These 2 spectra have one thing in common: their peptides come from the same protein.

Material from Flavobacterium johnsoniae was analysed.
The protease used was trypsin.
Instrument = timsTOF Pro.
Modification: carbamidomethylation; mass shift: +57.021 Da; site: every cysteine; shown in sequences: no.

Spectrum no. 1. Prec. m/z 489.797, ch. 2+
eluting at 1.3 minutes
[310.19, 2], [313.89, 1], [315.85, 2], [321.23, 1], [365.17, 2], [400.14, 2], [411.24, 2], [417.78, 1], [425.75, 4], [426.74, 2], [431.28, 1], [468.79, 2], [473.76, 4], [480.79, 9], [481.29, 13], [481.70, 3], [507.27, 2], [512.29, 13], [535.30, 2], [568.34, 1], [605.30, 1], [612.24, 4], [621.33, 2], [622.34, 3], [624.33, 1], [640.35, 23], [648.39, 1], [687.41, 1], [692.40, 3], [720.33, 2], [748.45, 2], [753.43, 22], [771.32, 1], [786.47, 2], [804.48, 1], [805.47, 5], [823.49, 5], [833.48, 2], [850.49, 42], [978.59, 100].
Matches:
* KPIQTVHR, probability 99%
Identified fragments: b3-H2O (321.23) | y3 (411.24) | y7^2 (425.75) | prec-H2O^2 (480.79) | prec-NH3^2 (481.29) | y4 (512.29) | b5 (568.34) | y5-H2O (622.34) | y5 (640.35) | y6 (753.43) | b7-H2O (786.47) | b7 (804.48) | y7 (850.49) | prec (978.59)

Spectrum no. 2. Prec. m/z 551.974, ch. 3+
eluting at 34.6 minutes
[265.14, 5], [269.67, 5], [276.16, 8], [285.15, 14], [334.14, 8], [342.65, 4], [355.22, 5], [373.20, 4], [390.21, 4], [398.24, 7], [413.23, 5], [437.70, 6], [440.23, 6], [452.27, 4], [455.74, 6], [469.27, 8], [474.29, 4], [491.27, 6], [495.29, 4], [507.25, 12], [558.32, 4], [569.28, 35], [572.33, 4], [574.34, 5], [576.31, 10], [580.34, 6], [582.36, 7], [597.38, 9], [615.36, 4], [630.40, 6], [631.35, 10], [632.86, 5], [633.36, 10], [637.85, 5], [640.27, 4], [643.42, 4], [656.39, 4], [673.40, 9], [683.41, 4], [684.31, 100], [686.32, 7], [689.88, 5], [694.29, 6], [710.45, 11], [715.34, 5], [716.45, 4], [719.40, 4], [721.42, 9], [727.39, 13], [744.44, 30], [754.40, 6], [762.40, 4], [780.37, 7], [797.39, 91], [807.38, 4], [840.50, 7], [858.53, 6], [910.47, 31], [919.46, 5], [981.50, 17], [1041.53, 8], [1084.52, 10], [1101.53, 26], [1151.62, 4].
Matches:
* FKNLGLAIIDEQHR, probability 99%
Identified fragments: internal NLG (285.15) | y5-NH3^2 (334.14) | y5^2 (342.65) | b3 (390.21) | internal NLGL (398.24) | y3 (440.23) | y7^2 (455.74) | y4 (569.28) | y10^2 (576.31) | y11^2 (632.86) | b6 (673.40) | y5 (684.31) | y12^2 (689.88) | b7 (744.44) | y6-NH3 (780.37) | y6 (797.39) | b8-NH3 (840.50) | y7 (910.47) | y8 (981.50) | y10 (1151.62)

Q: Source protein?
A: ATP-dependent DNA helicase RecG (SAMN05444388_11047, A0A1M5SLI4).

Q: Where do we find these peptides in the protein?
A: FKNLGLAIIDEQHR (391-404), KPIQTVHR (456-463).

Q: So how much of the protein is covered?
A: The covered part amounts to 22 of 702 residues (3%).